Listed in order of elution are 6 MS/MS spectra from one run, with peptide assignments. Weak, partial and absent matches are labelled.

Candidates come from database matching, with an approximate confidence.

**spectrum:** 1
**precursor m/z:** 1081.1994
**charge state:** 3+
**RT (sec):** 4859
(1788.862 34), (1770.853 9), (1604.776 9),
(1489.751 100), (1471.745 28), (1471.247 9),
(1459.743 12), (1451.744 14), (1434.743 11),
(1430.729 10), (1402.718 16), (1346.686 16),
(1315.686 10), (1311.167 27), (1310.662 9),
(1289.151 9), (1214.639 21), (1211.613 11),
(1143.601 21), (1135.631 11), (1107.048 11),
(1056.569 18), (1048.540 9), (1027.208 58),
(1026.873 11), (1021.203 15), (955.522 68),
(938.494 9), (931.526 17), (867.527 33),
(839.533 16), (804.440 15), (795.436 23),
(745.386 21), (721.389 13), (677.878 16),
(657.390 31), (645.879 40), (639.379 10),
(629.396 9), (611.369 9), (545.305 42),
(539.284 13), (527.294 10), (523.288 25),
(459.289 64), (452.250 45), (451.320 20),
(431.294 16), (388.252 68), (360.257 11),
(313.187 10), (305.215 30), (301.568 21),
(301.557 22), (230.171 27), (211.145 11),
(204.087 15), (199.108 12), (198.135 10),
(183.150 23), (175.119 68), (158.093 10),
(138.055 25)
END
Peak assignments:
ion	m/z
y1	175.119
y4	545.305
y6	745.386
y8	955.522
y9	1056.569
y10	1143.601
y11	1214.639
y12	1315.686
y13	1402.718
y14	1489.751
y15	1604.776
y17	1788.862
b1	452.250
b2	523.288
b4	721.389
b6	931.526
y1-NH3	158.093
y4-H2O	527.294
y8-NH3	938.494
y14-H2O	1471.745
y17-H2O	1770.853
y23-H3PO4++	1211.613
y25-H3PO4++	1310.662
b2-CH4SO	459.289
b4-CH4SO	657.390
b6-CH4SO	867.527
b10-H3PO4++	677.878
PI-CO internal	183.150
PT internal	199.108
PI internal	211.145
PIAEQ internal	539.284
tag ion	305.215
y25-H3PO4++ iso1	1311.167
Rank 1: (+304.21)-M(+15.99)APTPIPTRS(+79.97)PSDSSTASTPIAEQIER at M+1
Confidence: 0.95
Alternative assignments: none found
Calculated mass: 3239.5706 Da

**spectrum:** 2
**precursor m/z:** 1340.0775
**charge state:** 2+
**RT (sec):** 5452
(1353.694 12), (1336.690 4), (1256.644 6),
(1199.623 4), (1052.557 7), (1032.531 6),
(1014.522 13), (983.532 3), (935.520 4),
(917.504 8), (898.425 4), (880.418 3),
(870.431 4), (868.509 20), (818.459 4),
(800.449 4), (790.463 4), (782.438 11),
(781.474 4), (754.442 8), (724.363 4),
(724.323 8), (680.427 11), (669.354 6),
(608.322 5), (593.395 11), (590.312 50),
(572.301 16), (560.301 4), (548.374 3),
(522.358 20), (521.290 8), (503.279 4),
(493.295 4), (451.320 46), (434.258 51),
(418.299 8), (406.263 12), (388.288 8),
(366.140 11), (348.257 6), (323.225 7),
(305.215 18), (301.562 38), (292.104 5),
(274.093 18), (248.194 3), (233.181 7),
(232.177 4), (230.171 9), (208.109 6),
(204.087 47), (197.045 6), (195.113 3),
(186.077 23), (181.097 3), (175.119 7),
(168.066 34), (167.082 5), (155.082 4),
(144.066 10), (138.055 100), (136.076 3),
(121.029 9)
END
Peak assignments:
ion	m/z
y1	451.320
y2	522.358
y3	593.395
y4	680.427
y5	781.474
y6	868.509
y7	983.532
b1	434.258
b2	521.290
b5	898.425
y8-H3PO4	1052.557
y9-H3PO4	1199.623
y10-H3PO4	1256.644
y11-H3PO4	1353.694
b2-H2O	503.279
b3-H3PO4	590.312
b5-H3PO4	800.449
b5-H2O	880.418
a1	406.263
a2	493.295
a5	870.431
imm Y	136.076
tag ion	305.215
Rank 1: (+304.21)-ESS(+79.97)PLYS(+79.97)PGFS(+79.97)DSTSAAK(+304.21)
Confidence: 0.55
Alternative assignments: (+304.21)-ESSPLY(+79.97)S(+79.97)PGFS(+79.97)DSTSAAK(+304.21) 0.30; (+304.21)-ESS(+79.97)PLY(+79.97)SPGFS(+79.97)DSTSAAK(+304.21) 0.10
Too few site-determining ions to place the modification firmly.

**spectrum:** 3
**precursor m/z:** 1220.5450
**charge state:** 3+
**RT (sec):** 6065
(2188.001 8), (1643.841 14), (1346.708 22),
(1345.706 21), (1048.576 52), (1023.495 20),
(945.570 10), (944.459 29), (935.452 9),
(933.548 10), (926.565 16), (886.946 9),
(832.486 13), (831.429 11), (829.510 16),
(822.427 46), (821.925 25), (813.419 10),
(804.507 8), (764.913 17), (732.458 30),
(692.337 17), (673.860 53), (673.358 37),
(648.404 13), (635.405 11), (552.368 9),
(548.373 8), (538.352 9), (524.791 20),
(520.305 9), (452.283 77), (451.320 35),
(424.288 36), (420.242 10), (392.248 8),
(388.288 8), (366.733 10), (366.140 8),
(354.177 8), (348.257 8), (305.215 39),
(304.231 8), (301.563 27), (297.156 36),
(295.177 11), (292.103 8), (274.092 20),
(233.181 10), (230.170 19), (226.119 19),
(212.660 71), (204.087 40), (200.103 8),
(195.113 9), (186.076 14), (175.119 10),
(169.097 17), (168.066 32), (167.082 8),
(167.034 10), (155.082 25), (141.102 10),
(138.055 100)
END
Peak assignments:
ion	m/z
y1	175.119
y6	692.337
b1	392.248
b2	520.305
b5	832.486
b6	945.570
tag ion	305.215
Rank 1: (+304.21)-SQLQALHIGM(+15.99)DS(+79.97)SSIGSGPGDAEPDDGFPESR at M+2
Confidence: 0.10
Alternative assignments: (+304.21)-SQLQALHIGM(+15.99)DSS(+79.97)SIGSGPGDAEPDDGFPESR at M+2 0.10; (+304.21)-SQLQALHIGM(+15.99)DSSSIGS(+79.97)GPGDAEPDDGFPESR at M+2 0.10; (+304.21)-SQLQALHIGM(+15.99)DSSS(+79.97)IGSGPGDAEPDDGFPESR at M+2 0.10; something else 0.60
Too few site-determining ions to place the modification firmly.

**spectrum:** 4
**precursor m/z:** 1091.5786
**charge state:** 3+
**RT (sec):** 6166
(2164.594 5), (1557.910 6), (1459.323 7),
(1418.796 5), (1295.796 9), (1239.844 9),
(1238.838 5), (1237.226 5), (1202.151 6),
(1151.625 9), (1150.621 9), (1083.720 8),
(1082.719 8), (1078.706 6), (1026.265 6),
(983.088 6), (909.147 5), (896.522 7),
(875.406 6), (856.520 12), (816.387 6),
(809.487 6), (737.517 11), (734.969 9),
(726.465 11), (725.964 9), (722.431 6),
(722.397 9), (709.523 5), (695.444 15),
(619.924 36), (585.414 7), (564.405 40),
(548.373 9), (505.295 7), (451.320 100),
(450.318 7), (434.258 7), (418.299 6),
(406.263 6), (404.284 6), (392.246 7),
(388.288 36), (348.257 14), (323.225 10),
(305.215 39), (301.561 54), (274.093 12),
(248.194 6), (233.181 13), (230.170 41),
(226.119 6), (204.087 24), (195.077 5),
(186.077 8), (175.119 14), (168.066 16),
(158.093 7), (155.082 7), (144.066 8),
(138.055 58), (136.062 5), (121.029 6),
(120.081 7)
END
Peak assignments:
ion	m/z
y1	451.320
y2	564.405
y3	695.444
y4	809.487
y5	896.522
b1	737.517
b2++	585.414
y8-H3PO4	1150.621
b3-H3PO4	1238.838
b3-H3PO4++	619.924
b5-H3PO4++	725.964
b7-H3PO4++	856.520
a1	709.523
imm F	120.081
tag ion	305.215
b5-H3PO4++ iso1	726.465
y8-H3PO4 iso1	1151.625
b3-H3PO4 iso1	1239.844
Rank 1: (+304.21)-K(+304.21)K(+304.21)S(+79.97)PDFNLTGS(+79.97)QSNMLK(+304.21) at M+1
Confidence: 0.65
Alternative assignments: (+304.21)-K(+304.21)K(+304.21)S(+79.97)PDFNLT(+79.97)GSQSNMLK(+304.21) at M+1 0.25
Too few site-determining ions to place the modification firmly.

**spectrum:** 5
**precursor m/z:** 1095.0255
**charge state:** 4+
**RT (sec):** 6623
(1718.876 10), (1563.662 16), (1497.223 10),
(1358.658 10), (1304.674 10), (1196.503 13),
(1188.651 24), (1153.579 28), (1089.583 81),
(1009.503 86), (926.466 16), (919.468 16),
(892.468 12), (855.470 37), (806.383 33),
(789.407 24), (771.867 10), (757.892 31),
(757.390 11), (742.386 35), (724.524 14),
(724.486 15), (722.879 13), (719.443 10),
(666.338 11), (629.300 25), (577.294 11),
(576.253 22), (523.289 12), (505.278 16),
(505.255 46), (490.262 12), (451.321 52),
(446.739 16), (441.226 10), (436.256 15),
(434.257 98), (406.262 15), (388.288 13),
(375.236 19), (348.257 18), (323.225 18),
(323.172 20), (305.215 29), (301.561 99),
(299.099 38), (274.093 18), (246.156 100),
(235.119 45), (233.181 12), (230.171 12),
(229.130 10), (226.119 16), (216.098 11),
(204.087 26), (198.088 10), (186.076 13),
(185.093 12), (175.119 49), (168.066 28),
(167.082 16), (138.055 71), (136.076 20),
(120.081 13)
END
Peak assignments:
ion	m/z
y1	175.119
y2	246.156
y7	806.383
y8	919.468
y10	1153.579
y10++	577.294
b1	434.257
b5	789.407
b6	926.466
b11++	771.867
y2-NH3	229.130
y6-CH4SO	629.300
y7-CH4SO	742.386
y8-CH4SO	855.470
y10-CH4SO	1089.583
y11-CH4SO	1188.651
y17-CH4SO	1718.876
b7-H3PO4	1009.503
b7-H3PO4++	505.255
b10-H3PO4++	666.338
b11-H3PO4++	722.879
a1	406.262
TGG-H2O internal	198.088
TGG internal	216.098
PPQ internal	323.172
PPQL internal	436.256
PPQLS internal	523.289
imm Y	136.076
tag ion	305.215
Rank 1: (+304.21)-EPSGNHT(+79.97)PPQLSPSLSQSTYTTGGSLDVPHIIM(+15.99)QGDAR at M+1
Confidence: 0.75
Alternative assignments: (+304.21)-EPSGNHT(+79.97)PPQLSPSLSQ(+0.98)STYTTGGSLDVPHIIM(+15.99)QGDAR 0.15
The extra dalton could be deamidation or an isotope peak.

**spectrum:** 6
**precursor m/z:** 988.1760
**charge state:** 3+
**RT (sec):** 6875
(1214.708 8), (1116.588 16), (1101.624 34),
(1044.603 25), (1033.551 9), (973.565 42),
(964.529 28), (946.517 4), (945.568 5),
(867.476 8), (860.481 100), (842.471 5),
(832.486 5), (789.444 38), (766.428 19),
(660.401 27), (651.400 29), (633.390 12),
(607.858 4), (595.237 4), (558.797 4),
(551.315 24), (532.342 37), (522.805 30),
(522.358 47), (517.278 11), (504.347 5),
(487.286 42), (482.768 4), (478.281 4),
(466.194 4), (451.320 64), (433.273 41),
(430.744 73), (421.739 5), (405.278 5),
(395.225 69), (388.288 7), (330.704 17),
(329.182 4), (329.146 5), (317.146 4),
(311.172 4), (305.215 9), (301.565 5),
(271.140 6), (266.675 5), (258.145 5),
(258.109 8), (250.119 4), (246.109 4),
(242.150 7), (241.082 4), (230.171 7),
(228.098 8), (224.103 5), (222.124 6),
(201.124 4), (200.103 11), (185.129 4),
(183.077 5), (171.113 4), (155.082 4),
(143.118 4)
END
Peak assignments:
ion	m/z
y1	451.320
y2	522.358
y3	651.400
y4	766.428
y5	867.476
y6	964.529
y6++	482.768
b1	433.273
b2	532.342
b3	660.401
b4	789.444
b5	860.481
b6	973.565
b7	1044.603
b8	1101.624
b9	1214.708
y3-H2O	633.390
y6-H2O	946.517
y7-H3PO4	1033.551
y7-H3PO4++	517.278
b5-H2O	842.471
a1	405.278
a2	504.347
a5	832.486
a6	945.568
GI-CO internal	143.118
GI internal	171.113
AI internal	185.129
AQ internal	200.103
IS internal	201.124
SSA-H2O internal	228.098
IAG internal	242.150
SSA internal	246.109
QE internal	258.109
GIS internal	258.145
AAQ internal	271.140
SSAA internal	317.146
QEA internal	329.146
AGIS internal	329.182
tag ion	305.215
Rank 1: (+304.21)-QVQEAIAGISSAAQATS(+79.97)PTDEAK(+304.21) at M+1
Confidence: 0.95
Alternative assignments: none found
Calculated mass: 2960.4989 Da

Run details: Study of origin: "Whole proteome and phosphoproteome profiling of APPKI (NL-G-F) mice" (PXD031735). Derived from Mus musculus. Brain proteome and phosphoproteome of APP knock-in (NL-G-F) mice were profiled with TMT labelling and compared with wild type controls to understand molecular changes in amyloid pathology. Brains lysed, digested, labeled with 16 TMT tags and pooled; basic pH RP fractionation, 95% phosphopeptide enrichment and 5% whole proteome; nano-LC 2.5 h (proteome) or 4 h (phospho) gradient on Q Exactive HF. Conditions of this sample: material: brain. Proteolysis was carried out with trypsin. MS instrument: Q Exactive HF | fragmentation: HCD.